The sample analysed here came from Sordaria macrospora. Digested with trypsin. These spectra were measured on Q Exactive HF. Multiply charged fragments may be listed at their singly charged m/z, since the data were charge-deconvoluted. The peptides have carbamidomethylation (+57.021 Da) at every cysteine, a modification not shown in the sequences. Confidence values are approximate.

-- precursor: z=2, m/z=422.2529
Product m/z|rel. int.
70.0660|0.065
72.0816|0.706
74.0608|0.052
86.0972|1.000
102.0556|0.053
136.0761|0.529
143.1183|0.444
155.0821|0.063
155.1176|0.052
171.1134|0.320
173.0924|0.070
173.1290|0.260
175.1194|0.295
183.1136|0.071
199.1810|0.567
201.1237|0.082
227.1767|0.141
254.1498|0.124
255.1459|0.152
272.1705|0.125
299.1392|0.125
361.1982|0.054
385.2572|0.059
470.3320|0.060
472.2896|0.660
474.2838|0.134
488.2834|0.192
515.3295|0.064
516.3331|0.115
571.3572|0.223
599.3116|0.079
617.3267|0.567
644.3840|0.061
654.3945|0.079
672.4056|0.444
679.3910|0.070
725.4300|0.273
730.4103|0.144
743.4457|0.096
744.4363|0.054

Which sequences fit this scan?
LLEALER [good]

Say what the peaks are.
86.0972 [imm. L/I], 102.0556 [imm. E], 175.1194 [y1+], 199.1810 [a2+], 227.1767 [b2+], 488.2834 [y4+], 599.3116 [y5-H2O+], 617.3267 [y5+], 730.4103 [y6+]

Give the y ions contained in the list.
y1, y4, y5 and y6.